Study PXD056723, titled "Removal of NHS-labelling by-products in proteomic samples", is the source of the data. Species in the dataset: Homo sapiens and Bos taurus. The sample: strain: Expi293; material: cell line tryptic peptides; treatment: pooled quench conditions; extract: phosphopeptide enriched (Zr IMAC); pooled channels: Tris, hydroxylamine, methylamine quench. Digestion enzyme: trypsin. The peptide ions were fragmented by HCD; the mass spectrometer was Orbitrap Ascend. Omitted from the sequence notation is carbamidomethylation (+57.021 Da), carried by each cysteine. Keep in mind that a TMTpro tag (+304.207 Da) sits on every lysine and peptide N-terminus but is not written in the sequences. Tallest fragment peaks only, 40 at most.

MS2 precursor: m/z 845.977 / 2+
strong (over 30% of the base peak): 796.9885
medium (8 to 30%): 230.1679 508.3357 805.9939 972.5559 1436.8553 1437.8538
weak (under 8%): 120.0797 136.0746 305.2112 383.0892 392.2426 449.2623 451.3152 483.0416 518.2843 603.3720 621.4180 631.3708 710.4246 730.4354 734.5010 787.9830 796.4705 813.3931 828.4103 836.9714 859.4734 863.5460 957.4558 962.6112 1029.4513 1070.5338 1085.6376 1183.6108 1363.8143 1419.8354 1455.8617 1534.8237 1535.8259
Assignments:
451.32  y1 +K
508.34  y2 +G
621.42  y3 +I
734.50  y4 +L
863.55  y5 +E
962.61  y6 +V
392.24  b1 +S
449.26  b2 +G
828.41  b5 +S(ph)IV
957.46  b6 +E
1070.53  b7 +L
1183.61  b8 +I
518.28  b3-H3PO4
631.37  b4-H3PO4
730.44  b5-H3PO4
859.47  b6-H3PO4
972.56  b7-H3PO4
1085.64  b8-H3PO4
796.99  p-H3PO4^2
836.97  p-H2O^2
305.21  intact tag
Top hit: SGS(ph)IVELIGK 0.99
Theoretical neutral mass: 1689.9563 Da | Matched intensity: 64% | Cleavages seen: 8 of 9 | Protein's organism: Bos taurus | Observed mass: 1689.939 Da | Residues whose order the peaks leave open: S3-I4